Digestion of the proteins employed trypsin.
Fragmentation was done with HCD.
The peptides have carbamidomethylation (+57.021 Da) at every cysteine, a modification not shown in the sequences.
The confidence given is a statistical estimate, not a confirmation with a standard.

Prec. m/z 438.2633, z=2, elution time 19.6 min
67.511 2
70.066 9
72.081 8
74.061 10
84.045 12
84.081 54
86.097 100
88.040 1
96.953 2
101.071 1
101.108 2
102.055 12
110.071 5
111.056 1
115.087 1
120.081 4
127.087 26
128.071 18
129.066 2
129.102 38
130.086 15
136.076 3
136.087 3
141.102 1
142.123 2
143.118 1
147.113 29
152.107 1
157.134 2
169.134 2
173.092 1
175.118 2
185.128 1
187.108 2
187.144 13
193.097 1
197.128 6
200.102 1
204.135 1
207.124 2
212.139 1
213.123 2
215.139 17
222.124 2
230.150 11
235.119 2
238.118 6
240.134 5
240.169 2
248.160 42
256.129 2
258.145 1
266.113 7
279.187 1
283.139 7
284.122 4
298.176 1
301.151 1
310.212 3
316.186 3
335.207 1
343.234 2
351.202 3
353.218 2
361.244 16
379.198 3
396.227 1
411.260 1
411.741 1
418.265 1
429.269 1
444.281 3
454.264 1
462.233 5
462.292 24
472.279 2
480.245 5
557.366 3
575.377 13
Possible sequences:
* EK(carb)LTLTK [highly likely, 85%]
Bond coverage: 5 of 6 | Order not shown by the fragments: E1-K2
Peak identities: 74.061 immonium T, 84.045 immonium E-18, 84.081 immonium K-17, 86.097 immonium L/I, 101.108 immonium K, 102.055 a1, 129.102 y1-18, 130.086 y1-17, 147.113 y1, 187.144 int(LT-28), 197.128 int(LT-18), 215.139 int(LT), 230.150 y2-18, 248.160 y2, 258.145 b4^2, 279.187 y5-18^2, 283.139 b2-18, 284.122 b2-17, 298.176 int(TLT-18), 301.151 b2, 316.186 int(TLT), 343.234 y3-18, 361.244 y3, 396.227 b3-18, 429.269 int(LTLT), 444.281 y4-18, 462.292 y4, 557.366 y5-18, 575.377 y5